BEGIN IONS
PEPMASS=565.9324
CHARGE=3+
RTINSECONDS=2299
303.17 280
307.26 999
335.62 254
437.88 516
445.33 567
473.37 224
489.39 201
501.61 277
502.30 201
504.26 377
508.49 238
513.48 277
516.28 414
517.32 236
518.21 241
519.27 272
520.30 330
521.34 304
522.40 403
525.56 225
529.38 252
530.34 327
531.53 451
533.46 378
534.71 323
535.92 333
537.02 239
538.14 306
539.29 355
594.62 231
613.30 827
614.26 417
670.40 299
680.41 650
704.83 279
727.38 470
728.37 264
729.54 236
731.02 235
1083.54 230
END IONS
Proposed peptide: GYGGSSAGGGAFGGPAGNVR (99%)
Modified residues: none | Elemental formula: C71H106N24O25 | Monoisotopic mass: 1694.7761 Da | Error: -0.4 ppm | Explained intensity: 48% | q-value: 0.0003 | Source protein: Probable eukaryotic initiation factor 4A (TCDM_00483, V5BS80) | Location: 603-622 | Taxon: Trypanosoma cruzi | Precursor neutral mass: 1694.775 Da | Order taken from the database: G1-S6, A7-G8, G17-R20
Fragment assignments:
ion	m/z
y4	445.33
y5	516.28
y6	613.30
y6++	307.26
y7	670.40
y7++	335.62
y8	727.38
y9++	437.88
y10++	473.37
y11++	501.61
y12++	530.34
y14++	594.62
b14	1083.54
b14-H2O++	533.46
y6 isotope	614.26
y8 isotope	728.37

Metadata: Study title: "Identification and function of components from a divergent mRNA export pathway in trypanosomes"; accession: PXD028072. The sample was sourced from Trypanosoma cruzi Dm28c. Experimental condition: strain: Dm28c; treatment: pull-down bait TcSub2. Cleaved with trypsin. Spectra were acquired on LTQ Orbitrap XL ETD. MS2 resolution: low (0.5 m/z tolerance).